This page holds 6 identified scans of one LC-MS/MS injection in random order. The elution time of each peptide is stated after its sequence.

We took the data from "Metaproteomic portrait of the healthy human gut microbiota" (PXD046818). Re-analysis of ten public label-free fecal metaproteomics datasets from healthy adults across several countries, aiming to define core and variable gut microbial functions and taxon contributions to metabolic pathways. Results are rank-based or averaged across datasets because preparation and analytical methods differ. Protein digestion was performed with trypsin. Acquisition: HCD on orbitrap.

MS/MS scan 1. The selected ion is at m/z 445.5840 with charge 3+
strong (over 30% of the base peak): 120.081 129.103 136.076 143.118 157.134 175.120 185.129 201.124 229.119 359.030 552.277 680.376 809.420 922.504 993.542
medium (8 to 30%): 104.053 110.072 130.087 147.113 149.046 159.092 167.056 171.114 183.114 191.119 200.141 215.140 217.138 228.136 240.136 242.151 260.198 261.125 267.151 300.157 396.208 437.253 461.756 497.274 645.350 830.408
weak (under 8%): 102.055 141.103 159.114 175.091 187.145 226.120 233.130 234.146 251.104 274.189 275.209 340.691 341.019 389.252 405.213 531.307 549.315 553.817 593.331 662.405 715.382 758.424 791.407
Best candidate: LDLALEKDYVR, probability 0.99
Marked peaks:
201.124	a(2)
229.119	b(2)
809.420	y(6)
680.376	y(5)
157.134	int(LA-CO)
993.542	y(8)
922.504	y(7)
175.120	y(1)
136.076	Imm-Y
552.277	y(4)
185.129	int(LA)
437.253	y(3)
300.157	int(DLA)
497.274	y(8)++
461.756	y(7)++
396.208	y(6)-H2O++
102.055	Imm-E
274.189	y(2)
405.213	y(6)++
340.691	y(5)++
791.407	y(6)-H2O
553.817	y(9)++
tR = 167.8 min

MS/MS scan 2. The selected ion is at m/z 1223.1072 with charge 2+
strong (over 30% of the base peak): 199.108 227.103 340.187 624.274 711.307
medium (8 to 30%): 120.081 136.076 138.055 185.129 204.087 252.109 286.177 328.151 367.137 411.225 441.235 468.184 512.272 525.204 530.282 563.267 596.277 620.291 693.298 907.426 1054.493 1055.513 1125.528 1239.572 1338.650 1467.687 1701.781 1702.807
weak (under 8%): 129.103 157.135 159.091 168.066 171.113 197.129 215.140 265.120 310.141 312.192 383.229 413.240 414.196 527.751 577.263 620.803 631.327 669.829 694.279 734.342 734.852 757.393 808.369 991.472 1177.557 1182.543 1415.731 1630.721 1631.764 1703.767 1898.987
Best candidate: NHDTGVSPVFAGGVEYAITPEIAT, probability 0.99
Marked peaks:
227.103	int(PE)
340.187	int(PEI)
199.108	int(TP)
711.307	b(7)
624.274	b(6)
530.282	y(5)
907.426	b(9)
328.151	int(TPE)
411.225	int(PEIA)
252.109	b(2)
1125.528	b(11)
1054.493	b(10)
136.076	Imm-Y
525.204	b(5)
512.272	y(5)-H2O
693.298	b(7)-H2O
1701.781	b(17)
1239.572	b(13)
620.291	b(13)++
367.137	b(3)
1467.687	b(15)
120.081	Imm-F
468.184	b(4)
441.235	int(ITPE)
596.277	a(6)
286.177	y(3)-H2O
185.129	int(AI)
1338.650	b(14)
694.279	b(7)-NH3
734.342	b(15)++
312.192	int(ITP)
383.229	int(VSPV)
171.113	int(TP-CO)
1630.721	b(16)
157.135	int(AI-CO)
631.327	y(6)
215.140	int(IT)
310.141	int(TPE-H2O)
808.369	b(8)
669.829	b(14)++
197.129	int(PV)
1182.543	b(12)
tR = 252.6 min

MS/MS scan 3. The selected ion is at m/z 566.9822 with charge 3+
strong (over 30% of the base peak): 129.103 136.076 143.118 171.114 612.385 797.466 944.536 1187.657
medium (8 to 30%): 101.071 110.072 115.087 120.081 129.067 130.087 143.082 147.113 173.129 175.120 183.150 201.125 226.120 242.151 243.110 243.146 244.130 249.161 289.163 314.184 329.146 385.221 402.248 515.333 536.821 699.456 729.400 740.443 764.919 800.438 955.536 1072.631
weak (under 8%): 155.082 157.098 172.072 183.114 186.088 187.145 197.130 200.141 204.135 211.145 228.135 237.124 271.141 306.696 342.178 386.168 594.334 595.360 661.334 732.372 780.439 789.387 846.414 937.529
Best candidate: VAAGGGVDKFGQPILNR, probability 0.99
Marked peaks:
171.114	b(2)
143.118	a(2)
612.385	y(5)
944.536	y(8)
797.466	y(7)
129.103	int(GV-CO)
1187.657	y(10)
120.081	Imm-F
244.130	int(DK)
175.120	y(1)
402.248	y(3)
729.400	y(14)++
243.110	int(AGGG)
764.919	y(15)++
1072.631	y(9)
226.120	int(QP)
115.087	int(AA-CO)
800.438	y(16)++
183.150	int(PI-CO)
101.071	Imm-Q
536.821	y(9)++
129.067	int(AG)
385.221	y(3)-NH3
289.163	y(2)
515.333	y(4)
143.082	int(AA)
740.443	y(6)
242.151	b(3)
329.146	int(GGVD)
306.696	y(5)++
200.141	int(LN-CO)
271.141	int(GGGV)
595.360	y(5)-NH3
780.439	y(7)-NH3
157.098	int(GV)
594.334	y(10)++
172.072	int(GGG)
186.088	int(GQ)
228.135	int(LN)
211.145	int(PI)
tR = 150.6 min

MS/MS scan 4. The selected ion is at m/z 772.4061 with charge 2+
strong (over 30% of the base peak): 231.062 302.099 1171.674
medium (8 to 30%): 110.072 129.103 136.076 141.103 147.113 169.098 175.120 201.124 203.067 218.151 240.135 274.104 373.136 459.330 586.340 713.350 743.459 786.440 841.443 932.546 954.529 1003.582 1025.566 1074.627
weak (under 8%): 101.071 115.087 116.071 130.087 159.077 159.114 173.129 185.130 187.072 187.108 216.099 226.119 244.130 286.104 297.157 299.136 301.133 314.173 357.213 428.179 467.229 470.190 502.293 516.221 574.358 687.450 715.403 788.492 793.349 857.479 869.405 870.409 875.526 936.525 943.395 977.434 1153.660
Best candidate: DDAAPAAGSTLDKIAK, probability 0.99
Marked peaks:
302.099	b(3)
231.062	b(2)
1171.674	y(12)
129.103	y(1)-H2O
169.098	int(AP)
1003.582	y(10)
141.103	int(AP-CO)
586.340	y(12)++
240.135	int(AAP)
932.546	y(9)
1074.627	y(11)
147.113	y(1)
274.104	a(3)
218.151	y(2)
373.136	b(4)
459.330	y(4)
201.124	y(2)-NH3
203.067	a(2)
187.072	int(DA)
130.087	y(1)-NH3
574.358	y(5)
244.130	int(DK)
875.526	y(8)
297.157	int(PAAG)
159.077	int(DA-CO)
185.130	int(IA)
788.492	y(7)
470.190	b(5)
502.293	y(10)++
1153.660	y(12)-H2O
357.213	int(LDK)
687.450	y(6)
216.099	int(AGS)
tR = 136.1 min

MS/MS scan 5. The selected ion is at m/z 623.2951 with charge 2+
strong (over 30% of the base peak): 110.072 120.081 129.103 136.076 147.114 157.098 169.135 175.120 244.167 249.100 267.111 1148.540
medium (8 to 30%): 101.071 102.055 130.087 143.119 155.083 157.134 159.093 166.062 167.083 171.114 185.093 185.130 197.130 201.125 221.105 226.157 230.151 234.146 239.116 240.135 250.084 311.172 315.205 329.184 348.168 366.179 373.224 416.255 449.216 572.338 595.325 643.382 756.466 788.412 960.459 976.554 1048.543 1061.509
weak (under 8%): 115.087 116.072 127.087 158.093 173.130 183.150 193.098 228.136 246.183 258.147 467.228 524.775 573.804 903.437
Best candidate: PSTGDSEHLFR, probability 0.99
Marked peaks:
120.081	Imm-F
110.072	Imm-H
1148.540	y(10)
157.098	a(2)
175.120	y(1)
1061.509	y(9)
960.459	y(8)
572.338	y(4)
185.093	b(2)
788.412	y(6)
167.083	b(2)-H2O
102.055	Imm-E
467.228	int(SEHL)
258.147	a(3)
158.093	y(1)-NH3
903.437	y(7)
tR = 146.3 min

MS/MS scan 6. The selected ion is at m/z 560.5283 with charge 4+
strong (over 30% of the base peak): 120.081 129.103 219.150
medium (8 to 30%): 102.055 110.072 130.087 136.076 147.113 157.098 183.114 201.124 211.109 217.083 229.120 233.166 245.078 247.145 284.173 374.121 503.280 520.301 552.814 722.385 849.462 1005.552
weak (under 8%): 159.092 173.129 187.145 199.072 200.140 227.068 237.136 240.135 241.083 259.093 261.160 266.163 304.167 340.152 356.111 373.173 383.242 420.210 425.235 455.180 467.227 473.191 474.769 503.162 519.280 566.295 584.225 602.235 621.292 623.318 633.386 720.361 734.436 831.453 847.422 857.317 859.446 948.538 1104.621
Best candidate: EVEDEEGSLFVGVDTIHVHK, probability 0.99
Marked peaks:
120.081	Imm-F
129.103	y(1)-H2O
219.150	int(FV-CO)
1005.552	y(9)
201.124	a(2)
102.055	a(1)
849.462	y(7)
503.280	y(9)++
284.173	y(2)
245.078	int(ED)
520.301	y(4)
110.072	Imm-H
147.113	y(1)
552.814	y(10)++
157.098	int(VG)
374.121	int(EDE)
229.120	b(2)
211.109	b(2)-H2O
247.145	int(FV)
233.166	int(LF-CO)
217.083	int(DT)
130.087	y(1)-NH3
734.436	y(6)
455.180	b(4)-H2O
425.235	y(7)++
356.111	int(EDE-H2O)
467.227	int(DTIH)
227.068	int(ED-H2O)
266.163	y(2)-H2O
383.242	y(3)
602.235	b(5)
304.167	int(FVG)
237.136	int(HV)
261.160	int(LF)
1104.621	y(10)
340.152	b(3)-H2O
633.386	y(5)
241.083	int(EE-H2O)
473.191	b(4)
831.453	y(7)-H2O
584.225	b(5)-H2O
474.769	y(8)++
857.317	b(8)-H2O
199.072	int(DT-H2O)
259.093	int(EE)
373.173	int(GVDT)
503.162	int(EDEE)
948.538	y(8)
tR = 185.9 min